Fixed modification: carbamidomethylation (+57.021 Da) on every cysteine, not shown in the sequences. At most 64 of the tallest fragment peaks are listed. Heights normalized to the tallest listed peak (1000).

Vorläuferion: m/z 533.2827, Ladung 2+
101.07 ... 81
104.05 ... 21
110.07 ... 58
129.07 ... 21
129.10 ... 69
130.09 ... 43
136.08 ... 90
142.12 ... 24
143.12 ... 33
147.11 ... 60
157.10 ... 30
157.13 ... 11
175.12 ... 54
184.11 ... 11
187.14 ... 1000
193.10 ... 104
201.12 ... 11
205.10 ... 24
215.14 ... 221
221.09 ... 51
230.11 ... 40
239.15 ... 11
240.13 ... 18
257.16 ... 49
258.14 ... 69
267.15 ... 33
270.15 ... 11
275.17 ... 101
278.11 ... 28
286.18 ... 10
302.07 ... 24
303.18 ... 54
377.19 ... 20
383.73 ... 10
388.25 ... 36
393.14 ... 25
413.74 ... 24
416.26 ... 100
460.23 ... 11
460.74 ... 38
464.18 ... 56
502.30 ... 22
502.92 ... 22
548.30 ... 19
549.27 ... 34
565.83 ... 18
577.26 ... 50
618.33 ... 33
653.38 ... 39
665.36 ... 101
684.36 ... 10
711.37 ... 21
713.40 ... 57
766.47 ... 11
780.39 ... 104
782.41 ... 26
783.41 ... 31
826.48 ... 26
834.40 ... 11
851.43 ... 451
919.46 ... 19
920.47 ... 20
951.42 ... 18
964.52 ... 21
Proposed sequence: NIGAYVDVSK (0.45)
Matched peaks: 129.10 [y1-18]; 130.09 [y1-17]; 136.08 [immonium Y]; 147.11 [y1]; 257.16 [a3]; 267.15 [b3-18]; 618.33 [b6]; 919.46 [b9]; 920.47 [b9 13C]
Another precursor seems to contribute: AGTMTTIHAYTATQK/3 at m/z 532.27, with 129.07 [b2]; 230.11 [b3]; 275.17 [y2]; 548.30 [y5]; 711.37 [y6]; 782.41 [y7]

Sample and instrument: Recorded for this sample: organism: Liquorilactobacillus hordei; strain: TMW 1.1822; material: whole culture cells; treatment: none (single culture); time: 10 hour; medium: water kefir medium. Enzyme used for proteolysis: trypsin. Instrument: Q Exactive HF, HCD.